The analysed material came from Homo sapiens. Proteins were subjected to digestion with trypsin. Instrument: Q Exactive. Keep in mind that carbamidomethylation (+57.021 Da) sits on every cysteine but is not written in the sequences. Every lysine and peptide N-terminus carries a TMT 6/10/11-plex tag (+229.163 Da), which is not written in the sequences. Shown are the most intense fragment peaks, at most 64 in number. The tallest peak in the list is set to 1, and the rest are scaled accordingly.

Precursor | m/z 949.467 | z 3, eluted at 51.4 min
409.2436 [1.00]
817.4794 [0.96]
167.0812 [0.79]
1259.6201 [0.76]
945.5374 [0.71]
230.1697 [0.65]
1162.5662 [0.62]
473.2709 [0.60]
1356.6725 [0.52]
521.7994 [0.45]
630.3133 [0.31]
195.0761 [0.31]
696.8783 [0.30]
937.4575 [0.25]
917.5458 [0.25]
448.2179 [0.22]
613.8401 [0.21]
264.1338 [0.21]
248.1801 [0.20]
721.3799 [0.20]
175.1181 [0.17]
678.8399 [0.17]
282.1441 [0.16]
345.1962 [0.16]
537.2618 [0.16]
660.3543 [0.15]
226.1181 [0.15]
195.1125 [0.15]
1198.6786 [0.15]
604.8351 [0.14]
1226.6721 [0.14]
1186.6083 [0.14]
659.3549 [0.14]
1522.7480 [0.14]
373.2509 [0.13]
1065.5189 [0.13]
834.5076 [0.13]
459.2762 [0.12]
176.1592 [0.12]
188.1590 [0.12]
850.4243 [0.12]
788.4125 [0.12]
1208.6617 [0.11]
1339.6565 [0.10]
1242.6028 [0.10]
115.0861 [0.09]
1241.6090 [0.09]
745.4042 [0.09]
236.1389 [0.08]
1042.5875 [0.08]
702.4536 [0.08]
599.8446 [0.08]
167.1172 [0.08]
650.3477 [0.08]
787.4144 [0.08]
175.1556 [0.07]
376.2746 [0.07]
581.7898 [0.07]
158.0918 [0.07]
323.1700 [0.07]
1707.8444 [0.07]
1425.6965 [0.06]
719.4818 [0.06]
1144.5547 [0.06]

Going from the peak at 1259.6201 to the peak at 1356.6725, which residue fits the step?
Delta = 97.0524; match: proline (P) (residue mass 97.0528).

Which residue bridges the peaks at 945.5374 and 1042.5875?
The separation is 97.0501, consistent with proline (P) at residue mass 97.0528.

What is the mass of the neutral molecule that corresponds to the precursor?
The value is 2845.379 Da, the product of (m/z − 1.00728) and 3.

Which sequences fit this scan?
DKDQPPSPS[Phospho]PPPQSEALSSTSR (98%)

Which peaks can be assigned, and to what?
409.2436 is b3++ | 817.4794 is b3 | 1259.6201 is y12 | 945.5374 is b4 | 230.1697 is whole tag | 1162.5662 is y11 | 473.2709 is b4++ | 1356.6725 is y13 | 521.7994 is b5++ | 630.3133 is y12++ | 696.8783 is b9-H3PO4++ | 937.4575 is y9 | 917.5458 is a4 | 613.8401 is b7++ | 264.1338 is internal-PPS-H2O | 721.3799 is y7 | 175.1181 is y1 | 678.8399 is y13++ | 282.1441 is internal-PPS | 345.1962 is b1 | 537.2618 is y5 | 226.1181 is internal-QP | 195.1125 is internal-PP | 1198.6786 is a7 | 604.8351 is b7-H2O++ | 1226.6721 is b7 | 1522.7480 is y15-H3PO4 | 1065.5189 is y10 | 850.4243 is y8 | 1208.6617 is b7-H2O | 1339.6565 is y13-NH3 | 1242.6028 is b19++ | 1241.6090 is y12-H2O | 745.4042 is b10-H3PO4++ | 1042.5875 is b5 | 702.4536 is b2 | 167.1172 is internal-PP-CO | 650.3477 is y6 | 581.7898 is y11++ | 158.0918 is y1-NH3 | 323.1700 is internal-QPP | 1425.6965 is y14-H3PO4 | 1144.5547 is y11-H2O

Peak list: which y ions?
y1, y5, y6, y7, y8, y9, y10, y11, y12 and y13.

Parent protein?
Vacuolar fusion protein MON1 homolog B (MON1B, Q7L1V2), residues 53 to 74.

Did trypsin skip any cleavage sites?
Cleavage did not occur after K2; the total is 1.